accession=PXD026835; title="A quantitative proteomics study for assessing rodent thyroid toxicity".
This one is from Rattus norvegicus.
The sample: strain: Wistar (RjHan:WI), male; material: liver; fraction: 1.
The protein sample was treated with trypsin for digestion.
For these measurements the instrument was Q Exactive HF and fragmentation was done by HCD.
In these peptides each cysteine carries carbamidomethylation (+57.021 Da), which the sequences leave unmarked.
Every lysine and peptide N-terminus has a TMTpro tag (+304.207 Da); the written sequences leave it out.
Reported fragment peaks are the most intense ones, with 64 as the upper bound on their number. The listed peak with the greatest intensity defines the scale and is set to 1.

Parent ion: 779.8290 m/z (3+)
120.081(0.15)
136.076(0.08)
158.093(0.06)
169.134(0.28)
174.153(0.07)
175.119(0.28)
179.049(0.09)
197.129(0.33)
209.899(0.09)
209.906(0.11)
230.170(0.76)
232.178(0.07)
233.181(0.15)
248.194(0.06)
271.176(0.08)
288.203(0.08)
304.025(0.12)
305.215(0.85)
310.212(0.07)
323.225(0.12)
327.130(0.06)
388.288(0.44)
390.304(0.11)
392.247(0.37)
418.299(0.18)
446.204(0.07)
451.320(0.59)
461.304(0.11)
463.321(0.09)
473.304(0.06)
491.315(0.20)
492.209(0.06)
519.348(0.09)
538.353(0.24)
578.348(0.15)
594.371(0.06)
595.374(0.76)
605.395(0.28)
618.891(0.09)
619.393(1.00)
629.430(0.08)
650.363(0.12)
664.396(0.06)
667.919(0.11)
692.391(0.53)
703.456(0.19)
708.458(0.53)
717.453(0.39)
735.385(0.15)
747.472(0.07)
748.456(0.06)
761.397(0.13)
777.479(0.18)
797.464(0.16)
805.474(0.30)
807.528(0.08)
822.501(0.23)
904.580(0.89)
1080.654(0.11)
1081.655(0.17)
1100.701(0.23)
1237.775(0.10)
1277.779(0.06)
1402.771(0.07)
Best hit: SVSNLKPVPVIGSK
Confidence: very high
Other contenders: nothing close
PTMs: only the fixed ones | Chemical formula: C88[13C]21H188N20[15N]6O28 | Precursor mass error: +1.7 ppm | Cleavages seen: 13 of 13 | Source protein: Saccharopine dehydrogenase-like oxidoreductase (Sccpdh, Q6AY30) | Residues: 215-228 | Species: Rattus norvegicus | Order not shown by the fragments: none
Peak assignments:
internal-PV-CO	169.134
internal-PV	197.129
intact tag	305.215
internal-PVI	310.212
b1	392.247
y1	451.320
a2	463.321
b2-H2O	473.304
b2	491.315
y2	538.353
b3	578.348
y3	595.374
b6²⁺	619.393
internal-KPV	629.430
a4	664.396
b7²⁺	667.919
b4	692.391
y4	708.458
b8²⁺	717.453
internal-SNLK	747.472
a5	777.479
b5	805.474
y5	807.528
y6	904.580
y8	1100.701
b6	1237.775